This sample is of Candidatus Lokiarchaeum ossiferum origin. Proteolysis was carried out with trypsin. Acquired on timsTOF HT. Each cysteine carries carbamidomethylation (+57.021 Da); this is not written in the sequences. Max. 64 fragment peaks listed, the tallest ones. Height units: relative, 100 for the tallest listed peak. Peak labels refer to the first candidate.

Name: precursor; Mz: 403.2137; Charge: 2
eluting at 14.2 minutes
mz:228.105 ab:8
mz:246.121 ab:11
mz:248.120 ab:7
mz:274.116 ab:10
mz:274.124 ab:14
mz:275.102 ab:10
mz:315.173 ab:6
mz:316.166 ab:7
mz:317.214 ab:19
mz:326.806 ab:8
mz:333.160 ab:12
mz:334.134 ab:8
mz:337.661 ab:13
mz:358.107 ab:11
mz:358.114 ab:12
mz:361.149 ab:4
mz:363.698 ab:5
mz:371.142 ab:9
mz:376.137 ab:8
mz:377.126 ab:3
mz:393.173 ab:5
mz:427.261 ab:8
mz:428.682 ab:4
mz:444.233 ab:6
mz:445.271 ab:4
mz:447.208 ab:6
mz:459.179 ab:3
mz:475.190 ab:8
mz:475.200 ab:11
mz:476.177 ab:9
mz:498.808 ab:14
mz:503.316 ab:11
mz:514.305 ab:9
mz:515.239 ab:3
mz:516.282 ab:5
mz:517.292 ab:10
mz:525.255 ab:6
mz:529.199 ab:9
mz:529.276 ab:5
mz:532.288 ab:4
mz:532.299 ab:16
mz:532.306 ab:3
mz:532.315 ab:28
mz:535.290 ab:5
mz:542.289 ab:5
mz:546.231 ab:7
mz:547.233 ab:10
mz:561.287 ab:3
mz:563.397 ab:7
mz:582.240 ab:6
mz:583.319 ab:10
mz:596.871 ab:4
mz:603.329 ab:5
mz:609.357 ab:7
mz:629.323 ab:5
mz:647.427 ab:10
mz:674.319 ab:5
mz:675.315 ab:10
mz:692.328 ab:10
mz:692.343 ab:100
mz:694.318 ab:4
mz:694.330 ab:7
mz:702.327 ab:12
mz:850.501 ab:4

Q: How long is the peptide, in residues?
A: Length: 7 residues.

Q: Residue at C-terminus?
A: It is lysine (K).

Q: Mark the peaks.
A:
317.214,y3
445.271,y4
532.306,y5
692.343,y6
274.124,b2
361.149,b3
427.261,y4-H2O
514.305,y5-H2O
674.319,y6-H2O
675.315,y6-NH3
337.661,y6-H2O++
246.121,a2
333.160,a3
475.190,int CSQV

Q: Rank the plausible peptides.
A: LCSQVAK [85%] / other [15%]

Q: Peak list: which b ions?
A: b2 and b3.

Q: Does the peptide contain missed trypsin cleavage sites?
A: No, none.

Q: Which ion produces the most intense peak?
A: The ion y6 accounts for m/z 692.343: the last 6 residues (CSQVAK), charge 1+.